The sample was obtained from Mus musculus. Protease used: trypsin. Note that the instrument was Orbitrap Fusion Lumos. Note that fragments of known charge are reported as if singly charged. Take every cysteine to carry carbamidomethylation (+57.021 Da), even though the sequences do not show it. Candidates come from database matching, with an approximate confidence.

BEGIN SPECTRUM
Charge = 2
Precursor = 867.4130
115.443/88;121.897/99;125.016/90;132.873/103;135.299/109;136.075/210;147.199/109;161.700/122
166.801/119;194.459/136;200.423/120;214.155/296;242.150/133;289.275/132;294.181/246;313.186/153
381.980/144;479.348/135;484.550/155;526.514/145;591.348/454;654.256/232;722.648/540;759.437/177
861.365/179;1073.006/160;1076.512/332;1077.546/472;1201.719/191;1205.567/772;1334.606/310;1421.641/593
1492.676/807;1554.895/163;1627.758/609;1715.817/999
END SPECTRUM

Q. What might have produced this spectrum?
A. QLASEEDDSPAPSLFK (99%)

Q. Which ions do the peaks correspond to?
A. 214.155 -> a2+ | 242.150 -> b2+ | 294.181 -> y2+ | 313.186 -> b3+ | 591.348 -> y5+ | 759.437 -> y7+ | 1205.567 -> y11+ | 1334.606 -> y12+ | 1421.641 -> y13+ | 1492.676 -> y14+

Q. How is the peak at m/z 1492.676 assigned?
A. It is y14+ at m/z 1492.676: the last 14 residues (ASEEDDSPAPSLFK), charge 1+.

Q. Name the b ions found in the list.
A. b2 and b3.

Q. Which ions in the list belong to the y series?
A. y2, y5, y7, y11, y12, y13 and y14.